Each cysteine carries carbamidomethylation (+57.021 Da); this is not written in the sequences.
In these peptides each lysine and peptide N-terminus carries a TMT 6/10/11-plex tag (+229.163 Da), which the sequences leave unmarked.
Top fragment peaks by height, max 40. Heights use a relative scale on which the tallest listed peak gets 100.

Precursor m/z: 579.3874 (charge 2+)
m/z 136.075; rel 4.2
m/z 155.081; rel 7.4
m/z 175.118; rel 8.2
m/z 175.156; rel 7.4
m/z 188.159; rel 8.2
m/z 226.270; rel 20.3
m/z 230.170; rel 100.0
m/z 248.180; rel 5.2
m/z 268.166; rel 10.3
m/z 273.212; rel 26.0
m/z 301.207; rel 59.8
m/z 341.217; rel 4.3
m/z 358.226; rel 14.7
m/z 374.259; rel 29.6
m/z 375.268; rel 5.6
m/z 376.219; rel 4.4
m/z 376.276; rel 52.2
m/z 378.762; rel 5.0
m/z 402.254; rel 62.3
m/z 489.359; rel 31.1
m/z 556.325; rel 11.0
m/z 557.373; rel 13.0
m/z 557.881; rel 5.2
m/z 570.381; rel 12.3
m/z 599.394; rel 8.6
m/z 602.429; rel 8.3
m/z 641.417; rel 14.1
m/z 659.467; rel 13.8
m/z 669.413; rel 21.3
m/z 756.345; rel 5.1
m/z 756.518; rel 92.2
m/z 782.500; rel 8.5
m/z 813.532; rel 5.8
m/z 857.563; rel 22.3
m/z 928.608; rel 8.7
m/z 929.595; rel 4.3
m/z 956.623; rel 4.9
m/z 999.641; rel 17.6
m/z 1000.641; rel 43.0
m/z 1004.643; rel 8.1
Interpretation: ATPGLLK [almost certain]
Chemical formula: C48[13C]8H98N10[15N]2O13 | Monoisotopic mass: 1156.7585 Da | Error: +1.5 ppm | Intensity explained: 73% | Bonds covered: 6 of 6 | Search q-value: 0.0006 | From protein: E1A-binding protein p400 (EP400, Q96L91) | Residues: 2321-2327 | Species: Homo sapiens | Measured neutral mass: 1156.760 Da | Stretches of unproven order: none
Annotated peaks: 155.081 -> int(PG), 230.170 -> whole tag, 268.166 -> int(PGL), 273.212 -> a1, 301.207 -> b1, 374.259 -> a2, 376.276 -> y1, 378.762 -> y5++, 402.254 -> b2, 489.359 -> y2, 556.325 -> b4, 570.381 -> precursor-H2O++, 641.417 -> a5, 659.467 -> y4, 669.413 -> b5, 756.518 -> y5, 782.500 -> b6, 857.563 -> y6

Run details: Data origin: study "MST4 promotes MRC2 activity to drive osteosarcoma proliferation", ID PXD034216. The origin of the sample is Homo sapiens. Experimental condition: strain: SaOS-2; material: osteosarcoma cells; tmt mix: MST4 overexpression and empty vector control, three replicates each. Enzymatic digestion was performed using trypsin. Instrument used: Orbitrap Fusion. Fragmentation used: HCD.